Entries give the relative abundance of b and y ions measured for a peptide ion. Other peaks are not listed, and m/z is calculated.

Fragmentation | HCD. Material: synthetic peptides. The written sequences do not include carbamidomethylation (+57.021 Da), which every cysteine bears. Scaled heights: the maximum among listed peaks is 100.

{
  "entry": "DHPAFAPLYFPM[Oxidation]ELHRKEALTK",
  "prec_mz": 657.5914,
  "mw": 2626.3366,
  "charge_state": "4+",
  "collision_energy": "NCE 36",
  "mz_values": [147.113, 248.160, 253.093, 320.148, 350.146, 361.245, 368.674, 421.183, 425.216, 432.282, 490.270, 491.793, 506.748, 539.292, 548.335, 561.324, 568.251, 612.857, 639.289, 663.692, 686.374, 687.371, 734.901, 808.435, 845.520, 849.425, 889.967, 946.509, 982.579, 995.035, 1012.489, 1095.663, 1159.557, 1224.706],
  "intensity_values": [16, 16, 53, 4, 5, 4, 22, 15, 1, 10, 22, 1, 2, 6, 3, 3, 29, 5, 100, 3, 8, 2, 77, 21, 3, 33, 18, 4, 4, 5, 12, 1, 1, 1],
  "ion": ["y1", "y2", "b2", "b6^2+", "b3", "y3", "b7^2+", "b4", "b8^2+", "y4", "y12^3+", "y8^2+", "b9^2+", "y13^3+", "y9^2+", "y5", "b5", "y10^2+", "b6", "y16^3+", "y11^2+", "y17^3+", "y12^2+", "y13^2+", "y7", "b8", "y14^2+", "y15^2+", "y8", "y16^2+", "b9", "y9", "b10", "y10"]
}

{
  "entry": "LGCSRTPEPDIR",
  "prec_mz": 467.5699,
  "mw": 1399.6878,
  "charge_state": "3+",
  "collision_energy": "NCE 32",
  "mz_values": [171.113, 175.119, 250.645, 287.642, 288.203, 331.143, 403.230, 500.283, 535.783, 574.277, 615.798, 629.325, 644.309, 675.324, 726.378, 827.426, 901.420],
  "intensity_values": [7, 8, 5, 2, 100, 2, 2, 18, 7, 1, 19, 1, 66, 2, 5, 2, 2],
  "ion": ["b2", "y1", "y4^2+", "b5^2+", "y2", "b3", "y3", "y4", "y9^2+", "b5", "y10^2+", "y5", "y11^2+", "b6", "y6", "y7", "b8"]
}

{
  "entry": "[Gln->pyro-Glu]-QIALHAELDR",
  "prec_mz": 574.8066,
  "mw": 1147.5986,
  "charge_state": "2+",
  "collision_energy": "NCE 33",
  "mz_values": [175.119, 225.123, 290.146, 296.160, 370.688, 403.230, 409.245, 427.230, 462.749, 532.273, 546.303, 603.310, 617.341, 740.369, 746.383, 853.453, 859.467, 924.490, 974.494],
  "intensity_values": [34, 2, 5, 13, 96, 15, 2, 16, 12, 29, 26, 100, 8, 64, 7, 7, 2, 3, 5],
  "ion": ["y1", "b2", "y2", "b3", "y6^2+", "y3", "b4", "y7^2+", "y8^2+", "y4", "b5", "y5", "b6", "y6", "b7", "y7", "b8", "y8", "b9"]
}

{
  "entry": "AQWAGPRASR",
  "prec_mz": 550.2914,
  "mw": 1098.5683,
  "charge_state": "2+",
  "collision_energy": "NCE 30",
  "mz_values": [175.119, 200.103, 293.675, 322.185, 333.188, 357.704, 386.182, 450.744, 457.219, 514.773, 643.363, 714.401, 900.480, 925.464],
  "intensity_values": [53, 100, 7, 8, 9, 18, 37, 51, 8, 17, 14, 21, 21, 36],
  "ion": ["y1", "b2", "y5^2+", "y6^2+", "y3", "y7^2+", "b3", "y8^2+", "b4", "y9^2+", "y6", "y7", "y8", "b9"]
}

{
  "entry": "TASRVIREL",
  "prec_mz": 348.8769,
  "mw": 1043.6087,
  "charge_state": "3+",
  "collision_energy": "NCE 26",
  "mz_values": [132.102, 173.092, 417.246, 436.769, 472.288, 530.330, 629.398],
  "intensity_values": [2, 3, 2, 60, 100, 3, 3],
  "ion": ["y1", "b2", "y3", "y7^2+", "y8^2+", "y4", "y5"]
}

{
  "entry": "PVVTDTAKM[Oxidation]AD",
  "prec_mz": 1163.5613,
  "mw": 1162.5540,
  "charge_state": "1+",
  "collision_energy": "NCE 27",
  "mz_values": [480.212, 512.271, 551.249, 613.319, 652.297, 684.356, 767.324, 812.451, 868.372, 959.487, 967.440, 1030.524],
  "intensity_values": [46, 25, 25, 23, 41, 76, 22, 100, 22, 54, 16, 72],
  "ion": ["y4", "b5", "y5", "b6", "y6", "b7", "y7", "b8", "y8", "b9", "y9", "b10"]
}